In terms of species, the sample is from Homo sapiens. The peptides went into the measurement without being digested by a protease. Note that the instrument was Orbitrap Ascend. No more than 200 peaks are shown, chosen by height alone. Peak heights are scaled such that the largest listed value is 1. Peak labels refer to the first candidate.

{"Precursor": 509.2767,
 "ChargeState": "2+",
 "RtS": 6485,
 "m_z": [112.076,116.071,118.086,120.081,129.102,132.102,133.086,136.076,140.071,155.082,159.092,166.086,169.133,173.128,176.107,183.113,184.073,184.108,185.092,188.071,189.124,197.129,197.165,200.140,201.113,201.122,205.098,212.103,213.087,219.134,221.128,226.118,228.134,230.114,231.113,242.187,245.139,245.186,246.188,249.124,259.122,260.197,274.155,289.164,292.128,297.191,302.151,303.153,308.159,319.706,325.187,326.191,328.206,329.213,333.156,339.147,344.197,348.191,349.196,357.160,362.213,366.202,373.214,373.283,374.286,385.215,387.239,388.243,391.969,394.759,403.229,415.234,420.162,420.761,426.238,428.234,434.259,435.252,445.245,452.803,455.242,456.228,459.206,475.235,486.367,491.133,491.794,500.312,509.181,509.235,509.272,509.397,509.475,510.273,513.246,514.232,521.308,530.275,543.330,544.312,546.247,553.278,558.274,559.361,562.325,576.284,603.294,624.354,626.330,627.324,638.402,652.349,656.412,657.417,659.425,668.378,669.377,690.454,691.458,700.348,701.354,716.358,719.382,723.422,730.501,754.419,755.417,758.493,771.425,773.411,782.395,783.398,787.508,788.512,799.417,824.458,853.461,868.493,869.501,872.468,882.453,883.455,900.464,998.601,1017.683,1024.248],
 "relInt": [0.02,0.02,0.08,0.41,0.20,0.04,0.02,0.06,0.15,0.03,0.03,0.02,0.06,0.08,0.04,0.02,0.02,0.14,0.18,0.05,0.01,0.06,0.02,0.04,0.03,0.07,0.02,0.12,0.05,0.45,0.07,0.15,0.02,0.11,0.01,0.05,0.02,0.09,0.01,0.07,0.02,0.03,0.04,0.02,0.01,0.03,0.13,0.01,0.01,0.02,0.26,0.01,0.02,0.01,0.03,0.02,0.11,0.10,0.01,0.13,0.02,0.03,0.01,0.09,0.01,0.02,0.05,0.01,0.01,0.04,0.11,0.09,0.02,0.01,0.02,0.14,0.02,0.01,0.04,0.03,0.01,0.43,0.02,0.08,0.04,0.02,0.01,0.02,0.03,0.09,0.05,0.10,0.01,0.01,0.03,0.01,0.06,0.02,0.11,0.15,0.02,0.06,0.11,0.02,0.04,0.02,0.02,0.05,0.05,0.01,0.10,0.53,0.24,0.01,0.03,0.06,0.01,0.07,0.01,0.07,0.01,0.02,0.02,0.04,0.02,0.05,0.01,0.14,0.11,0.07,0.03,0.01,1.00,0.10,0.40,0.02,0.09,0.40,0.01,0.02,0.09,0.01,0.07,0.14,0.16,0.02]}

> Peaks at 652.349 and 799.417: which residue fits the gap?
The gap comes to 147.068. The residue that fits is phenylalanine (F), residue mass 147.068.

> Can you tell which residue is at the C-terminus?
V (valine).

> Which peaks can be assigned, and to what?
y1 +V 118.086; y2 +T 219.134; y3 +F 366.202; y5 +PV 562.325; b3 +MPQ 357.160; b4 +V 456.228; b5 +P 553.278; b6 +V 652.349; b7 +F 799.417; b8 +T 900.464; y2-H2O 201.122; y3-H2O 348.191; y5-H2O 544.312; y8-H2O 868.493; b3-H2O 339.147; b7-NH3 782.395; b8-H2O 882.453; a4 428.234; a6 624.354; a7 771.425; a8 872.468; int(PQV) 325.187; int(PVF) 344.197; int(PVFT) 445.245; int(PQVPV) 521.308; int(PQVPVF) 668.378; immonium F 120.081; int(PQV) isotope 326.191; y3-H2O isotope 349.196; int(PQVPVF) isotope 669.377; b7-NH3 isotope 783.398; y8-H2O isotope 869.501; b8-H2O isotope 883.455

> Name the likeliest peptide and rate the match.
MPQVPVFTV
Match probability: 99%
Probably mixed in: QTPGFLKLL, charge 2, m/z 508.81; its peaks: y1 132.102; b2 230.114; y2 245.186; y3 373.283; y4 486.367; y6 690.454; y7 787.508